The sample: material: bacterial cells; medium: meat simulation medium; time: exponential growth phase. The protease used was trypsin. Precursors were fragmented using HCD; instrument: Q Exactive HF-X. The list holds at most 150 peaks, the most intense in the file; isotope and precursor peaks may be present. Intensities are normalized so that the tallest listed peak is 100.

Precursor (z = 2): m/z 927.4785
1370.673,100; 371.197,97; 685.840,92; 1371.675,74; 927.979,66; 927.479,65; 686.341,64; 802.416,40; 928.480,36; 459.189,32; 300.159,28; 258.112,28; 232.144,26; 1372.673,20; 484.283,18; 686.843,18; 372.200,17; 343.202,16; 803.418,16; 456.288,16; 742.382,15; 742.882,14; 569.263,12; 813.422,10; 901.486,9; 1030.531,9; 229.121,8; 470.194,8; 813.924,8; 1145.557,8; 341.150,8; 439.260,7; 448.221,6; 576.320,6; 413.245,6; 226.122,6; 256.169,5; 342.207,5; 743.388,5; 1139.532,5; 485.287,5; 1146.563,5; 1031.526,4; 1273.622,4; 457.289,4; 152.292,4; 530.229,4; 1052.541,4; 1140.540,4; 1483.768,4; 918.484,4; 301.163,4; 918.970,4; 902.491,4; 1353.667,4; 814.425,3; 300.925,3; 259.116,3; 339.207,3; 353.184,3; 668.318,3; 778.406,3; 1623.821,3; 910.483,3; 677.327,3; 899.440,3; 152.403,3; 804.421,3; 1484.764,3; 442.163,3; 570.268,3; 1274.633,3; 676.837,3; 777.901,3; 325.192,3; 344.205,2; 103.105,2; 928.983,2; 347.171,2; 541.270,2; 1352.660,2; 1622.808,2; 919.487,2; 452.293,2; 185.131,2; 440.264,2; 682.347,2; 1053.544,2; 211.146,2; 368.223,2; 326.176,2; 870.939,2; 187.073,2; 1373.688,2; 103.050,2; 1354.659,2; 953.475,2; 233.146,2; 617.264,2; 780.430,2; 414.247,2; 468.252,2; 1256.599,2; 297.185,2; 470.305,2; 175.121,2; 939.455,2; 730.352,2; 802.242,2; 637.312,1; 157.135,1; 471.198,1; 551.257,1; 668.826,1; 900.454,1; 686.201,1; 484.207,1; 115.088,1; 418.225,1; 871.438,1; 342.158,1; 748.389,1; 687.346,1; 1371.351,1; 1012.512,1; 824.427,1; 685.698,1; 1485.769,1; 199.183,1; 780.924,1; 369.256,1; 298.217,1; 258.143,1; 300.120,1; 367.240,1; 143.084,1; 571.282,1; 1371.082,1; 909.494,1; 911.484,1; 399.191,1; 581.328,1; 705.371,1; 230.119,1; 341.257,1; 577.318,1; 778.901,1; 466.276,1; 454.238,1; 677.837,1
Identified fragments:
115.088  internal AA-CO
143.084  internal AA
157.135  internal AL-CO
175.121  y1
185.131  internal AL
187.073  internal DA
211.146  internal LP
226.122  internal PQ
229.121  b2
232.144  y2
233.146  y2 iso1
256.169  internal AAL
258.112  internal DAA
259.116  internal DAA iso1
300.159  b3
301.163  b3 iso1
326.176  internal EVP
339.207  internal LPQ
341.150  internal PQD
343.202  a4
344.205  a4 iso1
347.171  y3
353.184  b4-H2O
371.197  b4
372.200  b4 iso1
448.221  y4
454.238  internal LPQD
456.288  a5
457.289  a5 iso1
466.276  b5-H2O
470.194  internal PQDE
471.198  internal PQDE iso1
484.283  b5
485.287  b5 iso1
569.263  internal PQDEV
570.268  internal PQDEV iso1
571.282  internal PEKTD
576.320  y5
577.318  y5 iso1
637.312  y11++
676.837  y12-H2O++
677.327  y12-NH3++
685.840  y12++
686.341  y12++ iso1
686.843  y12++ iso2
687.346  y12++ iso3
742.382  y13++
742.882  y13++ iso1
743.388  y13++ iso2
777.901  y14++
778.406  y14++ iso1
778.901  y14++ iso2
802.416  y7
803.418  y7 iso1
804.421  y7 iso2
813.422  y15++
813.924  y15++ iso1
814.425  y15++ iso2
824.427  b8
870.939  y16++
871.438  y16++ iso1
901.486  y8
902.491  y8 iso1
918.970  prec-NH3++
927.479  prec++
927.979  prec++ iso1
928.480  prec++ iso2
928.983  prec++ iso3
953.475  b9
1012.512  y9-H2O
1030.531  y9
1031.526  y9 iso1
1052.541  b10
1053.544  b10 iso1
1145.557  y10
1146.563  y10 iso1
1256.599  y11-NH3
1273.622  y11
1274.633  y11 iso1
1352.660  y12-H2O
1353.667  y12-H2O iso1
1370.673  y12
1371.675  y12 iso1
1372.673  y12 iso2
1373.688  y12 iso3
1483.768  y13
1484.764  y13 iso1
1485.769  y13 iso2
1622.808  b15
1623.821  b15 iso1
Potential peptides: {"IDAALPQDEVPEKTDGR": "99%"}
PTMs: none | Elemental formula: C78H128N22O30 | Mass error: +13.9 ppm | Explained intensity: 88% | Bonds covered: 15 of 16 | Protein: Peptidase T (pepT, A0AAW9K0S3) | Protein positions: 244-260 | Measured neutral mass: 1852.942 Da | Residues the ladder does not order: P11-E12